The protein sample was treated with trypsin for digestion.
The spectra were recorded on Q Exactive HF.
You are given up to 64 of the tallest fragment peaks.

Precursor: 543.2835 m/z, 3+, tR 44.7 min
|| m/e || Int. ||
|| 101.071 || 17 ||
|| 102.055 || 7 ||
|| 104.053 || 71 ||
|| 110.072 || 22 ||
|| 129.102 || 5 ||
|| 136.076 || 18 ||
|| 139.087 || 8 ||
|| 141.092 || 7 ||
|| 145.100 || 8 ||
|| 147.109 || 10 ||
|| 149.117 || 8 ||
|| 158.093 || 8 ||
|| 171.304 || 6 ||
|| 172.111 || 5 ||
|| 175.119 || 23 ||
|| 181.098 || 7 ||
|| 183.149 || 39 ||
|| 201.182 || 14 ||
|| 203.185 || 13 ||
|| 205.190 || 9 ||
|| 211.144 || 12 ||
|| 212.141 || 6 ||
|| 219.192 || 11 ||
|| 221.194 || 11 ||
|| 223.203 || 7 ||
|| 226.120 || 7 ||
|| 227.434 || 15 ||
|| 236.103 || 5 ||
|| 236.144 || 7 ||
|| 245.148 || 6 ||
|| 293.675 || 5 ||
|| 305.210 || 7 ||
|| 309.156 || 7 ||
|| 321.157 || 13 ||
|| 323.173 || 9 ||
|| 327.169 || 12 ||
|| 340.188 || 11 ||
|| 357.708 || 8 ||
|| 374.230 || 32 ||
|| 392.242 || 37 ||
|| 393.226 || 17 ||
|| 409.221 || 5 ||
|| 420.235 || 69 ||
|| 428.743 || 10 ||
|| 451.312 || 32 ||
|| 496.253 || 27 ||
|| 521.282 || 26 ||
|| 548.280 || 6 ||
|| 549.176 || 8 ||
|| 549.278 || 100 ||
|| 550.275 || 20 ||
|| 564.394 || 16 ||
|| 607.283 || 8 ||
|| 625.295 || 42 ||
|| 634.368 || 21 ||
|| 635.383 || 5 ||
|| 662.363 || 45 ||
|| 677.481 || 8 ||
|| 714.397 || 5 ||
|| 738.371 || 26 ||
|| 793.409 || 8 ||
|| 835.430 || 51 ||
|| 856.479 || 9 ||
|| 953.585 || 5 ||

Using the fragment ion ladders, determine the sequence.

Precursor m/z = 543.2835, charge = 3+, neutral mass = 1626.829 Da.

y-ion series, C-terminus onward, starting at 19.018 (water plus a proton):
y1 175.119: +156.101 = R
y3 409.221: +234.102 = a gap (could be A + Y, or F + S, or H + P, in either order)
y4 496.253: +87.032 = S
y5 625.295: +129.042 = E
y6 738.371: +113.076 = L/I
y7 835.430: +97.059 = P
End of the y ladder to MH+: 792.41 = residues not identified by this step

Reading the b ions from the N-terminus, with a proton (1.007) as the start:
b1 420.235: +419.228 = D with the terminal +304.21
b2 549.278: +129.043 = E
b3 662.363: +113.085 = L/I
b4 793.409: +131.046 = M

What the steps support is [iTRAQ8plex]-DELMPLES[234.102 Da]R; they leave the rest open. L stands for leucine or isoleucine, which have the same mass.

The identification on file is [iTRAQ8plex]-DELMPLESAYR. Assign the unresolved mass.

234.102 = AY (calculated 234.100)
Whole peptide: calculated 1626.823 Da, measured 1626.829.

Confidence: 0.99
Annotated peaks: y1 at 175.119, y3 at 409.221, y4 at 496.253, y5 at 625.295, y6 at 738.371, y7 at 835.430, b1 at 420.235, b2 at 549.278, b3 at 662.363, b4 at 793.409, y1-NH3 at 158.093, y2-NH3 at 321.157, y5-H2O at 607.283, a1 at 392.242, a2 at 521.282, a3 at 634.368, int(PL-CO) at 183.149, int(PL) at 211.144, int(PLE) at 340.188, immonium E at 102.055, immonium M at 104.053, immonium Y at 136.076, whole tag at 305.210